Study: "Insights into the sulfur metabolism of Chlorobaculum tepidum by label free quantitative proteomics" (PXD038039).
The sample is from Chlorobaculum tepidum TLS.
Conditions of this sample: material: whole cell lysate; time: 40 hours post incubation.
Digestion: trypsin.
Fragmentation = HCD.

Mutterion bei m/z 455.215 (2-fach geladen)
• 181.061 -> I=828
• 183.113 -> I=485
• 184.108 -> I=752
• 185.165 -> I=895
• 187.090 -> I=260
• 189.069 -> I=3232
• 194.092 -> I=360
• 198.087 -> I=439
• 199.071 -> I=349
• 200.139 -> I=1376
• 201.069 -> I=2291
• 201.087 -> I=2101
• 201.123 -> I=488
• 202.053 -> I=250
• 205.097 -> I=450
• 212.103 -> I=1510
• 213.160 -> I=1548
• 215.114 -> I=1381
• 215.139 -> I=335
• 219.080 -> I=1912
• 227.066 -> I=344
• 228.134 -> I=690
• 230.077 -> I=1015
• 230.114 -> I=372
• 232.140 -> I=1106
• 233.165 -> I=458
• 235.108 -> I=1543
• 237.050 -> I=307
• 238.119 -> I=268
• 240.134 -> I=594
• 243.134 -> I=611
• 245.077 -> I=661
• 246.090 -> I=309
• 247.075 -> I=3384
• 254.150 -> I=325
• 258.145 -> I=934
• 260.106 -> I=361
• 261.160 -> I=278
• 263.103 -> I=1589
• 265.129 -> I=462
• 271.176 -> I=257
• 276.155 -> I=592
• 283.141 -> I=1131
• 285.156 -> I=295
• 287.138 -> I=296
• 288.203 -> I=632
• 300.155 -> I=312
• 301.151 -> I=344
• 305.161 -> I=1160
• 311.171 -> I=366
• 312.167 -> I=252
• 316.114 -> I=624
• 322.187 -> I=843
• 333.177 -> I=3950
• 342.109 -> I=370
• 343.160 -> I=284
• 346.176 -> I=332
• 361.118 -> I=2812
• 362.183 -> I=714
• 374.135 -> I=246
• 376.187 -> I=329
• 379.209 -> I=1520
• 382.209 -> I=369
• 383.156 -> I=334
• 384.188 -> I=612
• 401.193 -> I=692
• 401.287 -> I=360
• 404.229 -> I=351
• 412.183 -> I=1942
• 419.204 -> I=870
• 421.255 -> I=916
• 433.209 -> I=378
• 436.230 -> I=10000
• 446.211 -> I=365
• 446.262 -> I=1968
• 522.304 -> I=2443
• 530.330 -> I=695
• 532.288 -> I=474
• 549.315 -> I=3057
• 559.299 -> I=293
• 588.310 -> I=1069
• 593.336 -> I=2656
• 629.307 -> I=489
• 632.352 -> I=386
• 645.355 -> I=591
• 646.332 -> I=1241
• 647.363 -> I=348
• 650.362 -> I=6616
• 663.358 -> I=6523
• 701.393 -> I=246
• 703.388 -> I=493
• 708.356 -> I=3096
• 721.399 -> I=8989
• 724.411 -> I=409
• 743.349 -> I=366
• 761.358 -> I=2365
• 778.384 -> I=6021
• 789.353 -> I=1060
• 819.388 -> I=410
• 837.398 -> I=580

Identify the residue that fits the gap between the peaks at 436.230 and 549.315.
The gap equals 113.085 and corresponds to leucine or isoleucine (L/I), which has a residue mass of 113.084.

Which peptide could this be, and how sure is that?
MDNLGFGR (confident)

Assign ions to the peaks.
y2-NH3 215.114, a2 219.080, y2 232.140, b2 247.075, internal NLG 285.156, internal DNL 343.160, b3 361.118, y3-NH3 362.183, y3 379.209, y4-NH3 419.204, y4 436.230, prec-H2O++ 446.211, y5-NH3 532.288, y5 549.315, y6-NH3 646.332, y6 663.358, y7-NH3 761.358, y7 778.384
Likely interfering peptide: GMAGATVFR, 2+, precursor 455.23. Ions: b2 189.069, b3 260.106, y2 322.187, y3 421.255, y4 522.304, y5 593.336, y6 650.362, y7 721.399